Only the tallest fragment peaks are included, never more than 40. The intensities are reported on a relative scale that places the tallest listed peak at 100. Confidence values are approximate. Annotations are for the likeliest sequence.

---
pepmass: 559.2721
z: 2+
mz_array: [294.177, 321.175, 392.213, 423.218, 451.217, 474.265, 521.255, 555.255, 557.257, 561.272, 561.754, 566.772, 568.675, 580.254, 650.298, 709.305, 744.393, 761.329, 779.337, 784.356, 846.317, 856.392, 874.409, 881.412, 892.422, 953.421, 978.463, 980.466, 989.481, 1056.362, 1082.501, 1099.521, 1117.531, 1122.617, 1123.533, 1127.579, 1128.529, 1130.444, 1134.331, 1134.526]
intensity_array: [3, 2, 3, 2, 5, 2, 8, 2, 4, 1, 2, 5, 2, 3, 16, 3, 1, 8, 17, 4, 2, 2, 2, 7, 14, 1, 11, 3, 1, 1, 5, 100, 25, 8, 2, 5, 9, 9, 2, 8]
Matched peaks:
* 321.175 = y(3)
* 392.213 = y(4)
* 521.255 = y(5)
* 650.298 = y(6)
* 779.337 = y(7)
* 892.422 = y(8)
* 989.481 = y(9)
* 761.329 = y(7)-H2O
* 874.409 = y(8)-H2O
* 451.217 = b(4)-NH3
* 580.254 = b(5)-NH3
* 709.305 = b(6)-NH3
* 953.421 = b(9)-H2O
* 1117.531 = parent
First choice: QPIEEEASSK (confidence 0.99)
Formula: C46H76N12O20; Monoisotopic mass: 1116.5299 Da; Bond coverage: 7 of 9; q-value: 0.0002; Neutral mass: 1116.530 Da

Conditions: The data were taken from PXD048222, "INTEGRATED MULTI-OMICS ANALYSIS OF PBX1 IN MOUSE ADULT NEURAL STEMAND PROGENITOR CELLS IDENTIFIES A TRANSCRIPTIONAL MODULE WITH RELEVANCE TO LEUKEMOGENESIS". Sample species: Mus musculus. The sample was digested using trypsin. Tandem mass spectra were obtained on timsTOF Pro 2. Fragments with a clear isotope pattern were recalculated as singly charged ions.